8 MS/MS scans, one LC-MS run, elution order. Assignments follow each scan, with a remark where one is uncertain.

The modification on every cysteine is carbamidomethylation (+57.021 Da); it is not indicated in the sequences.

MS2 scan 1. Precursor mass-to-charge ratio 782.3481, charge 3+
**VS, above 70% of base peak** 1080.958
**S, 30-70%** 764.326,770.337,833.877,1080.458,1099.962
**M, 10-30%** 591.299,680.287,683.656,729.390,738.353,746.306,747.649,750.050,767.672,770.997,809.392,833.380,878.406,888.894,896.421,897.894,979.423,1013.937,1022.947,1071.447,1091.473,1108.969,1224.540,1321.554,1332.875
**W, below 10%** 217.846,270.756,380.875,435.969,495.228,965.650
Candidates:
  GKDSYETSQLDD[Dehydrated]QSAETHSHK (0.50)
  GKDSYET[Dehydrated]SQLDDQSAETHSHK (0.15)
  GKDSYETSQLD[Dehydrated]DQSAETHSHK (0.10)
  GKDSYETS[Dehydrated]QLDDQSAETHSHK (0.05)
  something unlisted (0.20)
Organism: Homo sapiens; Observed mass: 2344.022 Da
Peak annotations (first sequence): y5-H2O at 591.299, b6 at 680.287, y6 at 738.353, y7 at 809.392, y15^2+ at 833.380, y15^2+ isotope at 833.877, y8-H2O at 878.406, y16-H2O^2+ at 888.894, y8 at 896.421, y16^2+ at 897.894, y17^2+ at 979.423, y18-H2O^2+ at 1013.937, y18^2+ at 1022.947, y19-H2O^2+ at 1071.447, y19^2+ at 1080.458, y19^2+ isotope at 1080.958, b20^2+ at 1099.962, b11 at 1224.540, b12 at 1321.554

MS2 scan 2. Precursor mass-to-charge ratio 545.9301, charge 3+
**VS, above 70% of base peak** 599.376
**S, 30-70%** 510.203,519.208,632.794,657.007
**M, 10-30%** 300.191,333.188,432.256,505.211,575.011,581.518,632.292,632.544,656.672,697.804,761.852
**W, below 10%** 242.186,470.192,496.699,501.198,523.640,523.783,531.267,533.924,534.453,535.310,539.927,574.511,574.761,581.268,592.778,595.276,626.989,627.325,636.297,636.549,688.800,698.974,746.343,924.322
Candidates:
  EIKCSPSESPLMEK picked at isotope +1 (0.40)
  LQEEEERM[Oxidation]KGQDK (0.05)
  something unlisted (0.55)
Observed mass: 1634.768 Da (M+1 peak)
Peak annotations (first sequence): b4 at 531.267, precursor-NH3^3+ at 539.927

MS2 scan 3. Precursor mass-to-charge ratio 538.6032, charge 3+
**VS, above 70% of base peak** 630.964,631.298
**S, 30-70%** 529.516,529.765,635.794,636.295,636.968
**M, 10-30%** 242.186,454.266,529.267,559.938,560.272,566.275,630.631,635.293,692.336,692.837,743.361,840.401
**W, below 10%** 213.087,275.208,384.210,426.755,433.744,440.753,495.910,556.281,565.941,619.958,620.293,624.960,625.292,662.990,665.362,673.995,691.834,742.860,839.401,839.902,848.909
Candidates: no confident match
Observed mass: 1612.788 Da

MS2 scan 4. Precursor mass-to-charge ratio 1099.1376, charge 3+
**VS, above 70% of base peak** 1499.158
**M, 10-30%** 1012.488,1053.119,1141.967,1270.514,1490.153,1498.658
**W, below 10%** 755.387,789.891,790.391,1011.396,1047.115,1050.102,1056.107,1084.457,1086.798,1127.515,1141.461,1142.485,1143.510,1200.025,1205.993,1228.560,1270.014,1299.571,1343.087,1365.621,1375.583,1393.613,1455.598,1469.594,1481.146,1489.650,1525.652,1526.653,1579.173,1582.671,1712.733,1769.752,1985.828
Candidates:
  HCPNTSAQDVCAQLWCHTDGAEPLCHTK picked at isotope +2 (0.90)
Organism: Homo sapiens; Observed mass: 3294.391 Da (M+2 peak); Order not fixed by the main ion series: H1-C2, P3-D9, V10-Q13, G20-E22, P23-K28
Peak annotations: y6 at 755.387, b9 at 1011.396, y9 at 1012.488, y10 at 1127.515, b19^2+ at 1141.461, b19^2+ isotope at 1141.967, y11 at 1228.560, b22^2+ at 1270.014, b22^2+ isotope at 1270.514, y12 at 1365.621, b13 at 1469.594, y26-H2O^2+ at 1489.650, y26-NH3^2+ at 1490.153, y26^2+ at 1498.658, y26^2+ isotope at 1499.158, y13 at 1525.652, y13 isotope at 1526.653, b14 at 1582.671

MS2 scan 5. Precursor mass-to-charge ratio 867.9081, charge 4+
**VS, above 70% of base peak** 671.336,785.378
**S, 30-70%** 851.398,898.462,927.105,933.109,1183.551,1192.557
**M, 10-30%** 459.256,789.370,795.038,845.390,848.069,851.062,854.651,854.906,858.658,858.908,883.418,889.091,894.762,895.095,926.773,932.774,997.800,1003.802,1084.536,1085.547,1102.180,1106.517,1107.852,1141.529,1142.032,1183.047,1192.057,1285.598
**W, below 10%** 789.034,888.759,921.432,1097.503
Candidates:
  Q[Deamidated]ADSGSSEEKQLYNKYPDAVATWLNPDPSQK picked at isotope +1 (0.80)
  something unlisted (0.20)
Observed mass: 3467.603 Da (M+1 peak)
Peak annotations: y4 at 459.256, y6 at 671.336, y7 at 785.378, b24^3+ at 895.095, y8 at 898.462, b25^3+ at 933.109, b27^3+ at 1003.802, y9 at 1084.536, y9 isotope at 1085.547, b20-H2O^2+ at 1097.503, b20^2+ at 1106.517, b30^3+ at 1107.852, b21^2+ at 1142.032, b22-H2O^2+ at 1183.551, b22^2+ at 1192.557, b23^2+ at 1285.598

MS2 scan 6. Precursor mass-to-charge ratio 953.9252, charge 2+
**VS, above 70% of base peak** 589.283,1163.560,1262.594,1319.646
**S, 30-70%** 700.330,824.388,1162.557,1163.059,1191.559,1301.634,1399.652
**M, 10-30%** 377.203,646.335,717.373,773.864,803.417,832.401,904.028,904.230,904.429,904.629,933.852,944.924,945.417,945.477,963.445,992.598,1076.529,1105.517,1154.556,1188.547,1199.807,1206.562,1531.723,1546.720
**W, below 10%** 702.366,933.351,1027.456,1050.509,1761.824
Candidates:
  QECCQAEDKGACLLPK (0.40)
  something unlisted (0.60)
Observed mass: 1905.836 Da
Peak annotations: precursor-H2O^2+ at 944.924, precursor-NH3^2+ at 945.417

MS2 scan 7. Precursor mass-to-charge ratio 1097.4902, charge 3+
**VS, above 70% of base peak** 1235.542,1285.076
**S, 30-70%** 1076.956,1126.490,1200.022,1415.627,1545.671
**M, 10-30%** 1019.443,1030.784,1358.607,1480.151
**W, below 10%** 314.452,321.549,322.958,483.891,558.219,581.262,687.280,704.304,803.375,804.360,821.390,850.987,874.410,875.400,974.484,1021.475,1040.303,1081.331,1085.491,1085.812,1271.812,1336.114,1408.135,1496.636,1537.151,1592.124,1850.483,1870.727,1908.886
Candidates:
  TVMENFVAFVDKCCAAD[Dehydrated]DKEACFAVEGPK (0.10)
  TVMENFVAFVDKCCAADD[Dehydrated]KEACFAVEGPK (0.10)
  TVMENFVAFVDKCCAADDKEACFAVE[Dehydrated]GPK (0.10)
  TVMENFVAFVDKCCAADDKE[Dehydrated]ACFAVEGPK (0.10)
  something unlisted (0.60)
Observed mass: 3289.449 Da
Peak annotations (first sequence): b5-NH3 at 558.219, b6-H2O at 704.304, b7-H2O at 803.375, b7-NH3 at 804.360, b7 at 821.390, b8-H2O at 874.410, y18^2+ at 1019.443, b9-H2O at 1021.475, y27^3+ at 1030.784, y19^2+ at 1076.956, y20^2+ at 1126.490, y21^2+ at 1200.022, y22^2+ at 1235.542, y23^2+ at 1285.076, y24^2+ at 1358.607, y25^2+ at 1415.627, y26^2+ at 1480.151, y27-NH3^2+ at 1537.151, y27^2+ at 1545.671

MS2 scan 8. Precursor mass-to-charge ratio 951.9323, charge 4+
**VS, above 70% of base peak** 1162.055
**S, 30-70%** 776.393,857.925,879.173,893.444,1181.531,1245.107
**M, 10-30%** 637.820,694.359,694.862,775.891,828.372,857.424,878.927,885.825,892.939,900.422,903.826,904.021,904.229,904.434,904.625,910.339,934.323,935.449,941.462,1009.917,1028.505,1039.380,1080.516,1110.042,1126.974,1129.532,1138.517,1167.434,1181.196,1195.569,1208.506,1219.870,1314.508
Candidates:
  DLPYDQCTWEIDDIDIPYYDNLKQAYWGHR picked at isotope +2 (0.55)
  something unlisted (0.45)
Observed mass: 3803.700 Da (M+2 peak)
Peak annotations: y11^2+ at 694.359, y11^2+ isotope at 694.862, y12^2+ at 775.891, y12^2+ isotope at 776.393, y13^2+ at 857.424, y13^2+ isotope at 857.925, y7-NH3 at 900.422, y8-NH3 at 1028.505

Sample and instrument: Organism: Homo sapiens. Cleavage enzyme: trypsin. Acquired on Orbitrap Fusion Lumos with CID.